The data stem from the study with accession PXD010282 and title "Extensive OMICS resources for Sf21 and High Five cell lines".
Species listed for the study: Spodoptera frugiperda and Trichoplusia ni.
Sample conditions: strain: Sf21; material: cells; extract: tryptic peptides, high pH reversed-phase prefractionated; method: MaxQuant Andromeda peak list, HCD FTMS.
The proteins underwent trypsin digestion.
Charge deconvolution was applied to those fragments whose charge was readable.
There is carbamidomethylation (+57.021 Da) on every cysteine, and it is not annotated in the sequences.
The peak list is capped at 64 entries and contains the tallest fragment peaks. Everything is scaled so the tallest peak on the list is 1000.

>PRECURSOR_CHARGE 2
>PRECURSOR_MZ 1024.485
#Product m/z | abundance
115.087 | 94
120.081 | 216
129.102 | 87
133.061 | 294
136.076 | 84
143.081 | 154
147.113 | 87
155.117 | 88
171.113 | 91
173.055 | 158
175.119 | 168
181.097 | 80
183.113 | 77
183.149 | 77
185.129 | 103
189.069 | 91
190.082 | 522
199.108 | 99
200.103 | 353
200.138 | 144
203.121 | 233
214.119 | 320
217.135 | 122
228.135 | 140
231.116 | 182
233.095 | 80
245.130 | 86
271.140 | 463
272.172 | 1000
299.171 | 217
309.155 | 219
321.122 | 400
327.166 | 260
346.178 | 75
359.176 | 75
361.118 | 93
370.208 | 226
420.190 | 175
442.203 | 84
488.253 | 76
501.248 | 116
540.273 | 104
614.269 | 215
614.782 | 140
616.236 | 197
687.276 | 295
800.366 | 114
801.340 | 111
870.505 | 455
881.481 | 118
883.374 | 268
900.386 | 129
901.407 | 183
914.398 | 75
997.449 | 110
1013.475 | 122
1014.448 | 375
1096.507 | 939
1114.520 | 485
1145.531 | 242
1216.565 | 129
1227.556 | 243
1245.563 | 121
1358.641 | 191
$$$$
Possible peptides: {"VNPTQCEALTMIAAQVMGN": 0.99}
Elemental formula: C84H142N24O29S3; Precursor neutral mass: 2046.955 Da; Termini: one end was not made by the enzyme; Order taken from the database: V1-N2, P3-Q5, C6-A8, A13-Q15
Annotation:
133.061	y_1
173.055	y_2-NH3
190.082	y_2
214.119	b_2
271.140	int(AAQ)
299.171	int(AQV)
309.155	int(PTQ-H2O)
321.122	y_3
327.166	int(PTQ)
346.178	int(LTM)
359.176	int(QVM)
361.118	int(CEA)
370.208	int(AAQV)
420.190	y_4
540.273	b_5
616.236	int(PTQCE)
687.276	int(PTQCEA)
900.386	b_8
1013.475	b_9
1096.507	b_10-H2O
1114.520	b_10
1227.556	b_11-H2O
1245.563	b_11
1358.641	b_12